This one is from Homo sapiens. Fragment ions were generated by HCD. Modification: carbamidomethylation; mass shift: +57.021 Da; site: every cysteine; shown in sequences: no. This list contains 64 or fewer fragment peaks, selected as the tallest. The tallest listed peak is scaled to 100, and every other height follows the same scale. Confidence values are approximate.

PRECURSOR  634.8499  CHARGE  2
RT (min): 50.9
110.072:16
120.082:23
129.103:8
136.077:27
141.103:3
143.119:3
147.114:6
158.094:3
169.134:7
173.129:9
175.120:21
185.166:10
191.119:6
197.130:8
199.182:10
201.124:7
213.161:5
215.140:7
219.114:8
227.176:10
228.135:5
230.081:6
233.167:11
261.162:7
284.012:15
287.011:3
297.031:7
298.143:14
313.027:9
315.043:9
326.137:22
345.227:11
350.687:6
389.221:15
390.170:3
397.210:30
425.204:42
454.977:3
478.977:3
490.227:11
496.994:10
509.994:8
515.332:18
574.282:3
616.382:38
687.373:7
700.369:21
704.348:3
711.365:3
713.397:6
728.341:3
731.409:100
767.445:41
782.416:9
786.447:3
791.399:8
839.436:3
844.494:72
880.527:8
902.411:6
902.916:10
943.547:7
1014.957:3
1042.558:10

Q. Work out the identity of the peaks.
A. y1 at 175.120, y3 at 345.227, y5 at 515.332, y6 at 616.382, y7 at 731.409, y8 at 844.494, b3 at 326.137, b4 at 425.204, y1-NH3 at 158.094, y7-H2O at 713.397, a3 at 298.143, a4 at 397.210, internal VI-CO at 185.166, internal VI at 213.161, internal GLG at 228.135

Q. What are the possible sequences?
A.
1) [Gln->pyro-Glu]-QDVVIDTGLGLR [0.99]